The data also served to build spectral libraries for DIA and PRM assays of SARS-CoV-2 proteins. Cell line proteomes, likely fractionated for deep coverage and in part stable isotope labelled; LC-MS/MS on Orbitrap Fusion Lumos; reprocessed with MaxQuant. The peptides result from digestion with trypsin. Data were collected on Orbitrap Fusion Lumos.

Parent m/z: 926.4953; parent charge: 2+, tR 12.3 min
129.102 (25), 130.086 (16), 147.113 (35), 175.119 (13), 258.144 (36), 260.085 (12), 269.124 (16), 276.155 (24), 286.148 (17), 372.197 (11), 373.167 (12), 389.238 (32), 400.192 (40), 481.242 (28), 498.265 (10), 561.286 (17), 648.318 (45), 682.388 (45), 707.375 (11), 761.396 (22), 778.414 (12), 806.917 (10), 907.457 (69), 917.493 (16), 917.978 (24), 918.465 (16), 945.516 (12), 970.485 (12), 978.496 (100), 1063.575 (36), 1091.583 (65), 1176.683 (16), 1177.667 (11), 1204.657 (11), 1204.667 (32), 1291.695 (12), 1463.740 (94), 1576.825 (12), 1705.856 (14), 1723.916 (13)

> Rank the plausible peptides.
ERNPPLAEALLSGDLEK, probability 0.99

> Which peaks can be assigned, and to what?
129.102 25 y1-H2O
130.086 16 y1-NH3
147.113 35 y1
175.119 13 ?
258.144 36 y2-H2O
260.085 12 int. SGD
269.124 16 b2-NH3
276.155 24 y2
286.148 17 b2
372.197 11 a3
373.167 12 int. LSGD
389.238 32 y3
400.192 40 b3
481.242 28 b9-NH3²⁺
498.265 10 ?
561.286 17 y5
648.318 45 y6
682.388 45 ?
707.375 11 b6
761.396 22 y7
778.414 12 b7
806.917 10 ?
907.457 69 b8
917.493 16 parent-H2O²⁺
917.978 24 parent-NH3²⁺
918.465 16 ?
945.516 12 y9
970.485 12 ?
978.496 100 b9
1063.575 36 ?
1091.583 65 b10
1176.683 16 ?
1177.667 11 ?
1204.657 11 ?
1204.667 32 b11
1291.695 12 b12
1463.740 94 b14
1576.825 12 b15
1705.856 14 b16
1723.916 13 ?

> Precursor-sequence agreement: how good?
Using the theoretical m/z of 926.4942, one obtains an error of +1.2 ppm.

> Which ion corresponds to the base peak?
The peak at m/z 978.496 is assigned to b9, which represents the first 9 residues (ERNPPLAEA), charge 1+.

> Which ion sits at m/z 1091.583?
At m/z 1091.583 the ion is b10, which denotes the first 10 residues (ERNPPLAEAL), charge 1+.